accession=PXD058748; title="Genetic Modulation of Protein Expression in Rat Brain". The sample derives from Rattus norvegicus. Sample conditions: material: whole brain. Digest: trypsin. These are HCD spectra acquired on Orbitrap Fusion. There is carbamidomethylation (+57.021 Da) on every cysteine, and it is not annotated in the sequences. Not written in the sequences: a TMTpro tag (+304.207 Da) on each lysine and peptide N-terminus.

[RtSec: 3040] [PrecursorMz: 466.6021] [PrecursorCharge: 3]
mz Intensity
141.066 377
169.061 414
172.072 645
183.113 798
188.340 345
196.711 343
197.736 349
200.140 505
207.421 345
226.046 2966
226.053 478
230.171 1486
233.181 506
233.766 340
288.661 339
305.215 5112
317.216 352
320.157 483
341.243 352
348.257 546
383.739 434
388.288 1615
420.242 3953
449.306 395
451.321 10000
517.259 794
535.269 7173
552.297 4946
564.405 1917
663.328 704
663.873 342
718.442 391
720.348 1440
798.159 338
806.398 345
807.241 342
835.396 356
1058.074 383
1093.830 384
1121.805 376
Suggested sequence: DDQGNLK - 99%
Mods: only the fixed ones; Share of listed intensity explained: 60%; Bond coverage: 6 of 6; Source protein: 17S U2 SnRNP complex component HTATSF1 (Htatsf1, A6KSQ2); Residues: 175-181; Protein's organism: Rattus norvegicus; Observed mass: 1396.784 Da; Order taken from the database: none
Annotation: [(451.321, "y1"), (564.405, "y2"), (420.242, "b1"), (535.269, "b2"), (663.328, "b3"), (720.348, "b4"), (718.442, "y4-NH3"), (517.259, "b2-H2O"), (172.072, "GN internal"), (305.215, "tag ion")]